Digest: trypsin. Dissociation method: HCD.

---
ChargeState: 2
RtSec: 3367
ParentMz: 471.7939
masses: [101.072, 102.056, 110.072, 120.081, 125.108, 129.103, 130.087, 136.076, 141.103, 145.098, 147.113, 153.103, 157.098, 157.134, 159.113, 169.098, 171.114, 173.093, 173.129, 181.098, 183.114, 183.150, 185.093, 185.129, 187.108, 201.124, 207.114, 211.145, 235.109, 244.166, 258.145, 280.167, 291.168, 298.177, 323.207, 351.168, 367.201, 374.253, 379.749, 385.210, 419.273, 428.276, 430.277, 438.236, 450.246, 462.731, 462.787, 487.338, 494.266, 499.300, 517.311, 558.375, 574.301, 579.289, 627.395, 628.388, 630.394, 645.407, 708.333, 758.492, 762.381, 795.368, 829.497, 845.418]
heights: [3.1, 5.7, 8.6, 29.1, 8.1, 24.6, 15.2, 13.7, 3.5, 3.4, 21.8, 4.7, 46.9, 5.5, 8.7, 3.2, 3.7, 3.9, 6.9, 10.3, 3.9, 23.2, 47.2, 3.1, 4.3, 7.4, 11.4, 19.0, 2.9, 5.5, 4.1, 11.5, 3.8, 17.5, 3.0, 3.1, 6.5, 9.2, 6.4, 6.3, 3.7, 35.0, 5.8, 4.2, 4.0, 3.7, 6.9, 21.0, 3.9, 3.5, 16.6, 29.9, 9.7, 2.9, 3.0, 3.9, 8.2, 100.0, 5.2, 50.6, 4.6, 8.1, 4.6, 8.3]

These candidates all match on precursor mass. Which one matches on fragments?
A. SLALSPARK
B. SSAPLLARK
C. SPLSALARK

C. How many b and y ions match? 4 for A, 4 for B and 12 for C.

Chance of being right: 0.99
Fragment ions: y1-H2O at 129.103, y1-NH3 at 130.087, y1 at 147.113, a2 at 157.098, AL-CO internal at 157.134, LS-CO internal at 173.129, LS-H2O internal at 183.114, PL-CO internal at 183.150, b2 at 185.093, AL internal at 185.129, LS internal at 201.124, PL internal at 211.145, b3-H2O at 280.167, b3 at 298.177, y6++ at 323.207, b4-H2O at 367.201, y3 at 374.253, y7++ at 379.749, b4 at 385.210, y8-H2O++ at 419.273, y8++ at 428.276, b5-H2O at 438.236, prec-H2O++ at 462.787, y4 at 487.338, y5 at 558.375, y6-H2O at 627.395, y6 at 645.407, y7 at 758.492